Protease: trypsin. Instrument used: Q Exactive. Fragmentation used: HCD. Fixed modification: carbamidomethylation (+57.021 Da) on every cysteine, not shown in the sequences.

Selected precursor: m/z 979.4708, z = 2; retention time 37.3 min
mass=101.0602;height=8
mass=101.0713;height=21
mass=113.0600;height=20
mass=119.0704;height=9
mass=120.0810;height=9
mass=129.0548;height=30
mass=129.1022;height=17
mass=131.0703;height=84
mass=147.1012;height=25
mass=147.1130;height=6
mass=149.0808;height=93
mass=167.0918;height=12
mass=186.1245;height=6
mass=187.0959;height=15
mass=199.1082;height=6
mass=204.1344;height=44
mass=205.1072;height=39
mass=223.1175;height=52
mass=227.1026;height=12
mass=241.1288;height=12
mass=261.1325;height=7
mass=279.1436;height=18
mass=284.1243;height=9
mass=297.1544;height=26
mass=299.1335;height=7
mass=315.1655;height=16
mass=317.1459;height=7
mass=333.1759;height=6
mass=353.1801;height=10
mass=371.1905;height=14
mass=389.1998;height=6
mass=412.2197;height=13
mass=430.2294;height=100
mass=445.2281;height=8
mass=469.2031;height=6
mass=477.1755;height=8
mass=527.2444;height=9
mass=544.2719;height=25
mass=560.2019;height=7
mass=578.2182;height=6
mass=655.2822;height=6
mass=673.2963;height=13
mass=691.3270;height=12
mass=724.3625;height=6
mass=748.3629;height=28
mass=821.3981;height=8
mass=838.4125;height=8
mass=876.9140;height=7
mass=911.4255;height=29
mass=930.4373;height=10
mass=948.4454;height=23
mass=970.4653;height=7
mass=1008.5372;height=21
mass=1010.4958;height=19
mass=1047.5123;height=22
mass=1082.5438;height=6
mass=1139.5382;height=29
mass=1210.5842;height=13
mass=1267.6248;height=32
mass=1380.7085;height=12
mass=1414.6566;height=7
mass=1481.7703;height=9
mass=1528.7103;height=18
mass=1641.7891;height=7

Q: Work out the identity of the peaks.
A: 147.1130 is y1 +K | 204.1344 is y2 +G | 333.1759 is y3 +E | 430.2294 is y4 +P | 544.2719 is y5 +N | 748.3629 is y7 +GF | 911.4255 is y8 +Y | 1010.4958 is y9 +V | 1139.5382 is y10 +E | 1267.6248 is y11 +K | 1380.7085 is y12 +L | 1481.7703 is y13 +T | 1641.7891 is y14 +C | 821.3981 is y14 2+ | 317.1459 is b3 +TSQ | 477.1755 is b4 +C | 578.2182 is b5 +T | 948.4454 is b8 +LKE | 1047.5123 is b9 +V | 1210.5842 is b10 +Y | 1414.6566 is b12 +GF | 1528.7103 is b13 +N | 129.1022 is y1-H2O | 186.1245 is y2-H2O | 315.1655 is y3-H2O | 412.2197 is y4-H2O | 527.2444 is y5-NH3 | 876.9140 is y15-NH3 2+ | 299.1335 is b3-H2O | 673.2963 is b6-H2O | 930.4373 is b8-H2O | 970.4653 is precursor-H2O 2+ | 199.1082 is PE-CO internal | 227.1026 is PE internal | 284.1243 is PEG internal | 101.0713 is imm(Q) | 120.0810 is imm(F)

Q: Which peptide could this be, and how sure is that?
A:
#1 TSQCTLKEVYGFNPEGK, high, 99%

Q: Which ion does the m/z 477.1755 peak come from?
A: At m/z 477.1755 the ion is b4, which denotes the first 4 residues (TSQC), charge 1+.

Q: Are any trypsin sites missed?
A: Missed sites: 1, after K7.